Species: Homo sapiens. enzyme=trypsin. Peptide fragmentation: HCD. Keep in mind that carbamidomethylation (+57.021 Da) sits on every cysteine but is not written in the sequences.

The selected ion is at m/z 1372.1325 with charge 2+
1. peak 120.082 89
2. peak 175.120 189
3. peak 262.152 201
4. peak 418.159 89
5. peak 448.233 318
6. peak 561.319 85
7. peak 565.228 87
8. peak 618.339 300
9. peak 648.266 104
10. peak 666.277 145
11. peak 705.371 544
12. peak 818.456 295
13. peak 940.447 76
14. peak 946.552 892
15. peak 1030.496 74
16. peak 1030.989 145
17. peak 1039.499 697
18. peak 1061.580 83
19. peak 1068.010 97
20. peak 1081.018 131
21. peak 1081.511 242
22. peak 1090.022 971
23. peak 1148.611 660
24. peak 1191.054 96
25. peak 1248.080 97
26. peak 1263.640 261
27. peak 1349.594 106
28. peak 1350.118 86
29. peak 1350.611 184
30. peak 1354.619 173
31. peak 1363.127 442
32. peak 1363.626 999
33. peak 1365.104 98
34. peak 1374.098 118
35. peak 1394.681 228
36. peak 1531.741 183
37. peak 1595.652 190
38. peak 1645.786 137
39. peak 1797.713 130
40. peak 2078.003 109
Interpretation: FTNSDTPTSFNHMDSDKLSGLWSR
Confidence in the match: 99%
Calculated mass: 2742.2344 Da | Precursor error: +5.8 ppm | Bonds covered: 19 of 23 | Protein's organism: Homo sapiens
Peak identities:
1. peak 120.082 89 immonium F
2. peak 175.120 189 y1
3. peak 262.152 201 y2
4. peak 418.159 89 internal TNSD
5. peak 448.233 318 y3
6. peak 561.319 85 y4
7. peak 565.228 87 b5
8. peak 618.339 300 y5
9. peak 648.266 104 b6-H2O
10. peak 666.277 145 b6
11. peak 705.371 544 y6
12. peak 818.456 295 y7
13. peak 940.447 76 y16++
14. peak 946.552 892 y8
15. peak 1030.496 74 y18-H2O++
16. peak 1030.989 145 y18-NH3++
17. peak 1039.499 697 y18++
18. peak 1061.580 83 y9
19. peak 1068.010 97 none
20. peak 1081.018 131 y19-H2O++
21. peak 1081.511 242 y19-NH3++
22. peak 1090.022 971 y19++
23. peak 1148.611 660 y10
24. peak 1191.054 96 y21++
25. peak 1248.080 97 y22++
26. peak 1263.640 261 y11
27. peak 1349.594 106 b12
28. peak 1350.118 86 none
29. peak 1350.611 184 none
30. peak 1354.619 173 none
31. peak 1363.127 442 prec-H2O++
32. peak 1363.626 999 prec-NH3++
33. peak 1365.104 98 none
34. peak 1374.098 118 none
35. peak 1394.681 228 y12
36. peak 1531.741 183 y13
37. peak 1595.652 190 b14
38. peak 1645.786 137 y14
39. peak 1797.713 130 b16
40. peak 2078.003 109 y18